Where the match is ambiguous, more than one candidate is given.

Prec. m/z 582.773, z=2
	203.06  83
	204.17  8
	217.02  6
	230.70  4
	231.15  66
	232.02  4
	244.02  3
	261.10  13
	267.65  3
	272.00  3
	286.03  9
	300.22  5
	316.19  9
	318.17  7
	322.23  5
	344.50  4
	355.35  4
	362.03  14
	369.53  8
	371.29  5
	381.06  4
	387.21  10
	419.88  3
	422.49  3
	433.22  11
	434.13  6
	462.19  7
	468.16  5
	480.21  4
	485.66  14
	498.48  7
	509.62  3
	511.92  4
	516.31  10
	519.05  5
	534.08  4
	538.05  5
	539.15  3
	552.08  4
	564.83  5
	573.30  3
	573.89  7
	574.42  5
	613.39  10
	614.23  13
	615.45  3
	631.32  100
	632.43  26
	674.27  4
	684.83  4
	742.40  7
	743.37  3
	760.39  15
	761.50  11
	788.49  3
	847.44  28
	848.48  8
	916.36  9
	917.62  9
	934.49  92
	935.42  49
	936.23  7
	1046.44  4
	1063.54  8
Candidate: TESSEPTATNK
Confidence: firm
Could also be: n/a
Modifications: none
Formula: C46H77N13O22
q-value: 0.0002
Precursor neutral mass: 1163.531 Da
Cleavage: one end was not made by the enzyme
Order not shown by the fragments: P6-T7, A8-T9, N10-K11
Fragment ions: 261.10: y2, 433.22: y4, 631.32: y6, 316.19: y6²⁺, 760.39: y7, 847.44: y8, 934.49: y9, 1063.54: y10, 231.15: b2, 318.17: b3, 516.31: y5-H2O, 613.39: y6-H2O, 742.40: y7-H2O, 916.36: y9-H2O, 1046.44: y10-NH3, 300.22: b3-H2O, 387.21: b4-H2O, 203.06: a2, 573.89: precursor-H2O²⁺, 632.43: y6+i, 848.48: y8+i, 935.42: y9+i

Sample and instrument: The sample under study is from Arabidopsis thaliana. Conditions of this sample: genotype: DCS6 overexpression (YFP tag); treatment: immunoprecipitation bait DCS6 (YFP tag). The protease used was trypsin. For these measurements the instrument was Orbitrap Fusion and fragmentation was done by HCD. Fragment tolerance: 0.5 m/z.